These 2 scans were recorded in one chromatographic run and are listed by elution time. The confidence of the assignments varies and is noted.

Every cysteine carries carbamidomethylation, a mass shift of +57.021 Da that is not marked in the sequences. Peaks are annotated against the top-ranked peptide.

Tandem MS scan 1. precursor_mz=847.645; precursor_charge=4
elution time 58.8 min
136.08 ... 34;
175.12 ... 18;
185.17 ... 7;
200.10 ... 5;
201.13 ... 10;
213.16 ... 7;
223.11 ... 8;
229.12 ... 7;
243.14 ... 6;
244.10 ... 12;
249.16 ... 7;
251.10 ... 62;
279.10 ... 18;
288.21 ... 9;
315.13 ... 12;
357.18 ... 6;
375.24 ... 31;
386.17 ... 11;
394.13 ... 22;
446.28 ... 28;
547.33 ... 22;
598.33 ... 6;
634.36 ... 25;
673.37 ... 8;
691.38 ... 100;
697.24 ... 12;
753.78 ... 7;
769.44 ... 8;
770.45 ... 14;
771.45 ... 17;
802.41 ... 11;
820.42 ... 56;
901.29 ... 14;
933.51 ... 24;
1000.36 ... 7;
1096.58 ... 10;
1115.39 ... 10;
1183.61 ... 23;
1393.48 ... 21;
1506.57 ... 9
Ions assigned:
- y1, 175.12
- y2, 288.21
- y3, 375.24
- y4, 446.28
- y5, 547.33
- y6, 634.36
- y7, 691.38
- y8, 820.42
- y9, 933.51
- y10, 1096.58
- y11, 1183.61
- b2, 279.10
- y7-H2O, 673.37
- y8-H2O, 802.41
- a2, 251.10
- internal LV-CO, 185.17
- internal SL, 201.13
- internal LV, 213.16
- internal DL, 229.12
- internal LE, 243.14
- immonium Y, 136.08
Ranked matches:
  YDVCVCHSEEDLVAAQ[+0.9840]DLVSYLEGSTASLR (likely, 75%)
  YDVCVCHSEEDLVAAQDLVSYLEGSTASLR via the M+1 peak (unlikely, 15%)
Neutral mass: 3386.551 Da

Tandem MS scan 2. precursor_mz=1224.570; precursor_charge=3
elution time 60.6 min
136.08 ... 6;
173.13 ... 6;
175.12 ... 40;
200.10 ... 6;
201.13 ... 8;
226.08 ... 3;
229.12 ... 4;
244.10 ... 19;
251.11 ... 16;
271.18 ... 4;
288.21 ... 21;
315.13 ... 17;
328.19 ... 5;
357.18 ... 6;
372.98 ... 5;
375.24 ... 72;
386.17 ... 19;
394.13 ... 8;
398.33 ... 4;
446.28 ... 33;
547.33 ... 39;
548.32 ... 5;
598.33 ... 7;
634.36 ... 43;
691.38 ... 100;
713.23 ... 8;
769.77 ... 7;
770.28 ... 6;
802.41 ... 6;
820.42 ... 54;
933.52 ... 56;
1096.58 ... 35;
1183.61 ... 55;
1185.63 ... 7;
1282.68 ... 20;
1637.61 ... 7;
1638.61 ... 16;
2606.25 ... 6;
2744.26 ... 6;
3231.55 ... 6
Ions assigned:
- y1, 175.12
- y2, 288.21
- y3, 375.24
- y4, 446.28
- y5, 547.33
- y6, 634.36
- y7, 691.38
- y8, 820.42
- y9, 933.52
- y10, 1096.58
- y11, 1183.61
- y12, 1282.68
- y2-NH3, 271.18
- y8-H2O, 802.41
- internal SL-CO, 173.13
- internal AQ, 200.10
- internal SL, 201.13
- internal DL, 229.12
- internal QD, 244.10
- internal SY, 251.11
- internal AQD, 315.13
- internal QDL, 357.18
- internal AAQD, 386.17
- internal DYD, 394.13
- immonium Y, 136.08
Ranked matches:
  [+42.0106]-KDYDVCVCHSEEDLVAAQDLVSYLEGSTASLR (probable, 90%)
Modifications: acetylation on the N-terminus | Bonds covered: 12 of 31 | Neutral mass: 3670.688 Da | Residues the ladder does not order: K1-L20

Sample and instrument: Sample species: Homo sapiens. Fragmentation was carried out by HCD.